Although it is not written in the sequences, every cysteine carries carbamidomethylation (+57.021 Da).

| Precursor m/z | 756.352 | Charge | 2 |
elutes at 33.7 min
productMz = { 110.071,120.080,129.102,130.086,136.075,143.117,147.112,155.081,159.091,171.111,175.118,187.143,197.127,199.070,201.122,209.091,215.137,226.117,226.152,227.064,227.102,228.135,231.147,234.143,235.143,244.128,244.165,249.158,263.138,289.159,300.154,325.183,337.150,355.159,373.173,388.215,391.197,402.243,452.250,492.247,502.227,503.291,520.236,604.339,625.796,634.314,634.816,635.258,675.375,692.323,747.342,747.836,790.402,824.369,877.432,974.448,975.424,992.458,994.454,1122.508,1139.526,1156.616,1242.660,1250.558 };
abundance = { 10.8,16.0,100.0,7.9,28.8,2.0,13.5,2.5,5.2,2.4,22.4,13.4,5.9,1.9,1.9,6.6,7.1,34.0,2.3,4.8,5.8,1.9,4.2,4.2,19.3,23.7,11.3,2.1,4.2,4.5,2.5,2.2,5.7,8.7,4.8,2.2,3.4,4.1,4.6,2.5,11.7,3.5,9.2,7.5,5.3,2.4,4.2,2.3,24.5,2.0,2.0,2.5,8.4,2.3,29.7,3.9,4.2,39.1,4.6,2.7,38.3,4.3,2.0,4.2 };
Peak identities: {"992.458": "y9", "1139.526": "y10", "877.432": "y8", "675.375": "y6", "244.128": "internal DK", "175.118": "y1", "120.080": "Imm-F", "187.143": "internal TL-CO", "502.227": "b4-H2O", "520.236": "b4", "355.159": "b3-H2O", "790.402": "y7", "604.339": "y5", "215.137": "internal TL", "197.127": "internal TL-H2O", "625.796": "y11-NH3++", "373.173": "b3", "227.064": "b2-H2O", "289.159": "y2", "975.424": "y9-NH3", "402.243": "y3", "974.448": "y9-H2O", "503.291": "y4", "391.197": "internal DKF", "1122.508": "y10-NH3", "747.836": "parent-NH3++", "634.314": "y11++", "635.258": "b5", "747.342": "parent-H2O++", "228.135": "internal LN"}
Putative IDs:
#1 [+42.0106]-SDKFDSDATTLNR, probability 0.99
Modified residues: acetylation on the N-terminus; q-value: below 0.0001; Species: Phaeodactylum tricornutum

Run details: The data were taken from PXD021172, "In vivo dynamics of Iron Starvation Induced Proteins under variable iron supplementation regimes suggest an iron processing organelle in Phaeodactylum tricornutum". This sample is of Phaeodactylum tricornutum origin. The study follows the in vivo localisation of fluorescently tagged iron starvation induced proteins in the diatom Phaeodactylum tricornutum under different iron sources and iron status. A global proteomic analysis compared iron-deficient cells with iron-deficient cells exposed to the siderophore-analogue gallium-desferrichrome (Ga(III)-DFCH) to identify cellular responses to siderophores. Experimental condition: material: cells. The protein sample was treated with trypsin for digestion. Measured on Q Exactive Plus.